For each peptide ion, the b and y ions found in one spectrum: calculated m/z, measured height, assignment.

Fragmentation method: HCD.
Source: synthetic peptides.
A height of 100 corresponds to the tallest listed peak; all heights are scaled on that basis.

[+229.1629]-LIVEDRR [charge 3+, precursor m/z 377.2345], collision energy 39
166.114 54 = y2++
175.119 72 = y1+
223.627 66 = y3++
288.148 3 = y4++
331.220 13 = y2+
337.683 5 = y5++
343.254 100 = b1+
394.225 11 = y6++
446.247 3 = y3+
456.338 80 = b2+
478.292 2 = b6++
555.407 16 = b3+
575.290 1 = y4+
674.358 2 = y5+
684.449 5 = b4+
799.476 2 = b5+

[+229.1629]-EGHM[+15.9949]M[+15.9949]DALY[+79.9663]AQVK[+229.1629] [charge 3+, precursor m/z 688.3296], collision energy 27
277.150 2 = b3++
302.205 2 = y3++
350.668 8 = b4++
359.213 1 = b1+
376.276 57 = y1+
424.186 10 = b5++
475.344 50 = y2+
481.699 49 = b6++
515.780 12 = y6++
517.218 100 = b7++
551.299 4 = y7++
553.293 14 = b3+
573.760 56 = b8++
603.403 44 = y3+
674.440 71 = y4+
682.330 30 = y9++
695.275 89 = b9++
700.329 4 = b4+
730.793 34 = b10++
755.848 4 = y10++
794.822 24 = b11++
844.357 7 = b12++
847.364 1 = b5+
917.469 33 = y5+
962.391 3 = b6+
1030.554 14 = y6+
1033.428 5 = b7+
1101.591 5 = y7+
1216.618 1 = y8+

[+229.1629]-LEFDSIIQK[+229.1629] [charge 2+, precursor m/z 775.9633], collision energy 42
343.254 52 = b1+
376.276 100 = y1+
472.297 53 = b2+
504.334 46 = y2+
617.418 38 = y3+
619.365 13 = b3+
730.502 9 = y4+
734.392 83 = b4+
817.534 26 = y5+
821.424 70 = b5+
934.508 30 = b6+
1047.592 18 = b7+
1175.651 7 = b8+
1208.672 7 = y8+

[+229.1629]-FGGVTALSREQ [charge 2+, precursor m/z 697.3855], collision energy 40
147.076 30 = y1+
276.119 13 = y2+
377.239 68 = b1+
432.220 17 = y3+
434.260 28 = b2+
491.282 64 = b3+
519.252 20 = y4+
559.830 29 = b9++
590.350 63 = b4+
624.351 12 = b10++
632.336 13 = y5+
691.398 78 = b5+
703.373 17 = y6+
762.435 100 = b6+
804.421 19 = y7+
875.519 30 = b7+
903.489 6 = y8+
960.511 10 = y9+
962.551 14 = b8+
1017.532 43 = y10+

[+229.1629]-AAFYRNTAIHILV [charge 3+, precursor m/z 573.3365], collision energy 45
118.086 2 = y1+
231.170 11 = y2+
301.207 8 = b1+
372.244 9 = b2+
419.742 5 = b5++
476.764 5 = b6++
519.313 9 = b3+
527.288 36 = b7++
562.806 100 = b8++
619.348 41 = b9++
673.883 17 = y11++
682.376 6 = b4+
687.878 7 = b10++
838.477 2 = b5+
1053.568 7 = b7+
1124.605 14 = b8+
1237.689 6 = b9+

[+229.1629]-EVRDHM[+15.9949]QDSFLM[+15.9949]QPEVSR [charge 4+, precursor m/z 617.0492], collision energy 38
175.119 8 = y1+
262.151 8 = y2+
294.161 17 = y5++
359.213 3 = b1+
361.219 17 = y3+
365.208 3 = b4++
419.535 7 = b8+++
431.708 1 = y7++
433.738 3 = b5++
448.545 10 = b9+++
490.262 14 = y4+
497.568 2 = b10+++
507.255 2 = b6++
571.285 4 = b7++
587.315 100 = y5+
628.798 22 = b8++
659.312 1 = b14+++
662.814 1 = y11++
672.314 38 = b9++
715.373 19 = y6+
729.409 5 = b4+
745.848 59 = b10++
802.390 28 = b11++
862.409 6 = y7+
875.908 5 = b12++

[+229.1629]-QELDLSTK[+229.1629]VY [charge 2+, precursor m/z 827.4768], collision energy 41
358.229 34 = b1+
487.271 50 = b2+
600.355 18 = b3+
638.407 14 = y3+
687.406 14 = b8++
715.382 100 = b4+
736.940 4 = b9++
739.455 12 = y4+
826.487 16 = y5+
828.466 22 = b5+
915.498 16 = b6+
939.571 15 = y6+
1016.546 10 = b7+
1054.598 8 = y7+
1167.682 4 = y8+
1296.725 4 = y9+

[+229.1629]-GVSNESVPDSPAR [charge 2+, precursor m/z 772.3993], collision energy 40
175.119 27 = y1+
246.156 2 = y2+
287.192 20 = b1+
343.209 10 = y3+
386.260 14 = b2+
430.241 100 = y4+
473.292 8 = b3+
545.268 1 = y5+
587.335 12 = b4+
642.321 12 = y6+
716.378 21 = b5+
741.389 3 = y7+
803.410 34 = b6+
828.421 8 = y8+
902.478 13 = b7+
957.464 2 = y9+
1071.506 2 = y10+
1114.558 8 = b9+
1158.539 5 = y11+
1201.590 1 = b10+
1257.607 1 = y12+

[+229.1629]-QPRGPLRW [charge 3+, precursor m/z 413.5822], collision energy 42
205.097 4 = y1+
286.171 4 = y4++
306.195 20 = b3++
334.706 32 = b4++
358.229 100 = b1+
361.198 7 = y2+
383.232 9 = b5++
439.774 14 = b6++
441.259 12 = y7++
455.282 16 = b2+
474.282 12 = y3+
571.335 11 = y4+
628.357 26 = y5+

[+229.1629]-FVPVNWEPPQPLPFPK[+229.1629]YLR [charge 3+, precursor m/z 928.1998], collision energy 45
175.119 11 = y1+
288.203 2 = y2+
377.239 87 = b1+
451.266 2 = y3+
476.307 100 = b2+
573.360 8 = b3+
575.353 8 = y7++
672.428 24 = b4+
680.421 4 = y9++
786.471 42 = b5+
905.577 10 = y5+
972.550 7 = b6+
1052.645 4 = y6+
1101.593 5 = b7+
1149.698 30 = y7+
1262.782 4 = y8+
1359.835 25 = y9+
1487.894 3 = y10+
1584.946 7 = y11+
1681.999 4 = y12+

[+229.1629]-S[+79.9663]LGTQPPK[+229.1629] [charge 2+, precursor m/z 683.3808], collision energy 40
376.276 52 = y1+
397.169 14 = b1+
473.328 31 = y2+
567.274 3 = b3+
570.381 100 = y3+
796.380 2 = b5+
799.488 2 = y5+
856.509 6 = y6+
969.593 3 = y7+

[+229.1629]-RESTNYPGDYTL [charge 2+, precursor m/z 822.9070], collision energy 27
233.150 7 = y2+
386.271 1 = b1+
396.213 1 = y3+
490.754 4 = b6++
515.314 2 = b2+
539.280 4 = b7++
567.791 2 = b8++
625.304 100 = b9++
665.314 22 = y6+
706.836 25 = b10++
757.360 37 = b11++
817.437 5 = b5+
828.377 3 = y7+
980.500 15 = b6+
1249.601 4 = b9+
1412.664 2 = b10+